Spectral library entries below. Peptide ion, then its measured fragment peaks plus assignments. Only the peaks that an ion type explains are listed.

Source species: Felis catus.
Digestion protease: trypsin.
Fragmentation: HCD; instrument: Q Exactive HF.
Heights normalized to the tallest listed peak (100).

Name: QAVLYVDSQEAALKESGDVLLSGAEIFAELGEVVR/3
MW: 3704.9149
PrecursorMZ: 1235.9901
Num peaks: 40
172.108 26 a2
175.119 37 y1
182.092 14 b2-H2O
200.104 55 b2
201.087 8 internal EA
216.098 6 internal SQ
271.176 7 a3
272.123 5 internal EAA
274.186 5 y2
277.154 8 internal LY
281.161 21 b3-H2O
282.145 24 b3-NH3
284.198 5 internal AVL
299.172 100 b3
345.140 6 internal SQE
373.255 10 y3
394.244 17 b4-H2O
395.228 26 b4-NH3
412.252 18 b4
502.299 7 y4
558.292 25 b5-NH3
559.322 32 y5
575.317 7 b5
657.355 7 b6-NH3
672.408 32 y6
801.444 18 y7
872.483 37 y8
1019.553 60 y9
1116.538 5 b10-NH3
1132.644 35 y10
1261.685 32 y11
1332.719 15 y12
1389.740 44 y13
1476.773 81 y14
1589.859 38 y15
1702.937 22 y16
1802.004 8 y17
1974.052 7 y19
2061.100 8 y20
2190.105 7 y21
Match confidence: 99%